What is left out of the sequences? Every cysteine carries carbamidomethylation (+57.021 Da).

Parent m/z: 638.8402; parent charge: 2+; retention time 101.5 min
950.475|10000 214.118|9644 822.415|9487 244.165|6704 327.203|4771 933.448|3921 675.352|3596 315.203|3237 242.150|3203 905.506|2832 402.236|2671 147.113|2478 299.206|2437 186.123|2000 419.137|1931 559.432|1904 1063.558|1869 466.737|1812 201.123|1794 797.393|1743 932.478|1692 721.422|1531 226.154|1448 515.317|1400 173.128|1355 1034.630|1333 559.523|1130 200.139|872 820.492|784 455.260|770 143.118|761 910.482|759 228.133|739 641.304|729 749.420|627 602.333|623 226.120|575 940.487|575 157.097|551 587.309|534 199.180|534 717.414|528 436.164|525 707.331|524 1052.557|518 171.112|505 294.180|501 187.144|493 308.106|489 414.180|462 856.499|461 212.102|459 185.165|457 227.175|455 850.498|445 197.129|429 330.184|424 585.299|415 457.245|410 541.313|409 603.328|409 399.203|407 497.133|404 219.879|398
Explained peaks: 147.113 y1+, 173.128 LS-CO internal, 186.123 a2+, 199.180 LI-CO internal, 201.123 LS internal, 214.118 b2+, 226.154 y2-H2O+, 227.175 LI internal, 242.150 IQ internal, 244.165 y2+, 299.206 a3+, 308.106 FC internal, 315.203 y3+, 327.203 b3+, 402.236 y4+, 436.164 QFC internal, 455.260 b4+, 466.737 y8-H2O++, 515.317 y5+, 585.299 b5-NH3+, 602.333 b5+, 675.352 y6+, 822.415 y7+, 933.448 y8-NH3+, 950.475 y8+, 1063.558 y9+
Leading candidate: (carb)-GLIQFCLSAPK
Estimated confidence: 0.99
Modified residues: carbamylation on the N-terminus; Monoisotopic mass: 1275.6645 Da; Precursor mass error: +1.0 ppm; Backbone bonds with an ion: 9 of 10; From protein: T-complex protein 1 subunit delta (CCT4, P50991); Residues: 247-257; Observed mass: 1275.666 Da; Stretches of unproven order: G1-L2

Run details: Material from Homo sapiens was analysed. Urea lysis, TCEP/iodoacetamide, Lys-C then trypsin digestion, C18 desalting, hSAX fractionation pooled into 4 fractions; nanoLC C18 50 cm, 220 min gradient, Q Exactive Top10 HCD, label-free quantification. Sample conditions: strain: NB4; material: cells; medium: RPMI-1640; method: label-free nanoLC-MS/MS, Q Exactive, Top10 HCD. Tandem mass spectra were obtained by HCD.